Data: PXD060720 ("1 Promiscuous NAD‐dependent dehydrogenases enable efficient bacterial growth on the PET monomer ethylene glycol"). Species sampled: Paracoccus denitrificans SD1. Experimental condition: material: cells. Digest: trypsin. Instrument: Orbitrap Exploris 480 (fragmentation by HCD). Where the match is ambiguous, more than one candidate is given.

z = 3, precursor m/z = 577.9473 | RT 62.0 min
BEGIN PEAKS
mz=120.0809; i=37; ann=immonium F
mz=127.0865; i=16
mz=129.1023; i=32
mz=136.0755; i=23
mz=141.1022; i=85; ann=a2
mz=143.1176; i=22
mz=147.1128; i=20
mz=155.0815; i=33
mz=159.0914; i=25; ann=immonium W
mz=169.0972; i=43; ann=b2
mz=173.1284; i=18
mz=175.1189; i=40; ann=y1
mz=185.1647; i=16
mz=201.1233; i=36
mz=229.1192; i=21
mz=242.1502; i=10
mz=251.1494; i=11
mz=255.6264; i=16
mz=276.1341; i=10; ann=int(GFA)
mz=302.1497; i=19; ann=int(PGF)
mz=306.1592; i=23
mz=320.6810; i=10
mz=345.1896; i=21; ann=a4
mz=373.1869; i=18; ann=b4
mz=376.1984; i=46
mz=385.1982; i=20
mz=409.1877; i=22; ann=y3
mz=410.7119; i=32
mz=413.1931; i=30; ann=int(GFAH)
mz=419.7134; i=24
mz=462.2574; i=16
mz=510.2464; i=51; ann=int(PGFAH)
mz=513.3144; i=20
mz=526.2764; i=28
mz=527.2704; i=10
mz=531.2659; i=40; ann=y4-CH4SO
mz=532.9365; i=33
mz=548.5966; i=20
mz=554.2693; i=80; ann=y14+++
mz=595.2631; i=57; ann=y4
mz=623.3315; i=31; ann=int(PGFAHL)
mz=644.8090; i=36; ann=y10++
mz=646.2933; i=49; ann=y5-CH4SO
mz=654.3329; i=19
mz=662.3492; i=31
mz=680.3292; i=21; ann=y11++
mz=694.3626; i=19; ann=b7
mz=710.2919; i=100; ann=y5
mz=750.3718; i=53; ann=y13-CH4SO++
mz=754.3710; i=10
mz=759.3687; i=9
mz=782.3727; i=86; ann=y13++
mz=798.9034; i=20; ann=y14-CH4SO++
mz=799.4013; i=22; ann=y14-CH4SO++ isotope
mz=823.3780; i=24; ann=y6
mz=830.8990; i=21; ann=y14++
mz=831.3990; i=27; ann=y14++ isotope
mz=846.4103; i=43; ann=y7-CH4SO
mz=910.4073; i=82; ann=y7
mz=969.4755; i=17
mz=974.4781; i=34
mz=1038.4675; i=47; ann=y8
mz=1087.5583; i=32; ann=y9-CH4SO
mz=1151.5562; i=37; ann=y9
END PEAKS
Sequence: APGFAHLQSIDWM[Oxidation]SR 99%
Modified residues: oxidation on M13
Molecular formula: C77H114N22O22S
Calculated monoisotopic mass: 1730.8199 Da
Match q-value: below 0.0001
Precursor neutral mass: 1730.820 Da
Order not shown by the fragments: G3-F4, M13-S14